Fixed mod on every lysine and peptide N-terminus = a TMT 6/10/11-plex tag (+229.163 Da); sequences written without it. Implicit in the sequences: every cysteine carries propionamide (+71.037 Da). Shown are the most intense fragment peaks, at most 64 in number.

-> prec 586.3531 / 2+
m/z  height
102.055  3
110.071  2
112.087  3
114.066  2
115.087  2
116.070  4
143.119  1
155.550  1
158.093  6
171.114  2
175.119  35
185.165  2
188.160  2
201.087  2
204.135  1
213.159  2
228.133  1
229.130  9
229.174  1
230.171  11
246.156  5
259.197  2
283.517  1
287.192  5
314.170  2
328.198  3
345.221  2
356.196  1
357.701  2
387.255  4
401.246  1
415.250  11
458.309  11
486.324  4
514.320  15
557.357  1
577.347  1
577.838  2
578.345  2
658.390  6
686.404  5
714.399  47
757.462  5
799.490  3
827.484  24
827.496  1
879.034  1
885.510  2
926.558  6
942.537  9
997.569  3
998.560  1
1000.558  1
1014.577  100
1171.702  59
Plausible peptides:
1. GQVAELVAR | confident, 99%
Modified residues: only the fixed ones | Precursor mass error: -0.6 ppm | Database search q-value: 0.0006 | Order not fixed by the main ion series: A4-E5
Interpreted peaks: 102.055 (immonium E); 112.087 (immonium R-NH3); 143.119 (internal VA-CO); 158.093 (y1-NH3+); 171.114 (internal VA); 175.119 (y1+); 185.165 (internal LV-CO); 201.087 (internal AE); 213.159 (internal LV); 228.133 (internal QV); 229.130 (y2-NH3+); 230.171 (tag ion); 246.156 (y2+); 259.197 (a1+); 287.192 (b1+); 314.170 (internal AEL); 328.198 (y3-NH3+); 345.221 (y3+); 387.255 (a2+); 415.250 (b2+); 458.309 (y4+); 486.324 (a3+); 514.320 (b3+); 577.347 (precursor-H2O++); 577.838 (precursor-NH3++); 578.345 (precursor-NH3++ iso1); 658.390 (y6+); 686.404 (a5+); 714.399 (b5+); 757.462 (y7+); 799.490 (a6+); 827.484 (b6+); 885.510 (y8+); 926.558 (b7+); 1171.702 (precursor+)

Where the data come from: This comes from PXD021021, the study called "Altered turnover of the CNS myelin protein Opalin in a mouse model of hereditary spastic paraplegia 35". Species sampled: Mus musculus. Myelin purified from brain by sucrose gradient; acetone precipitation, DTT reduction, acrylamide alkylation, trypsin digestion, TMTsixplex labelling, OFFGEL fractionation (12 fractions), StageTip desalting; Easy-nLC C18 60 min gradient, Orbitrap Velos HCD top10. Experimental condition: material: brain myelin; mixed conditions: wild type and FA2H knockout at 6, 13 and 17 months. Proteins were digested with trypsin. The instrument in this experiment was LTQ Orbitrap Velos. Processing: isotope clusters collapsed and converted to charge 1; other peaks left as measured.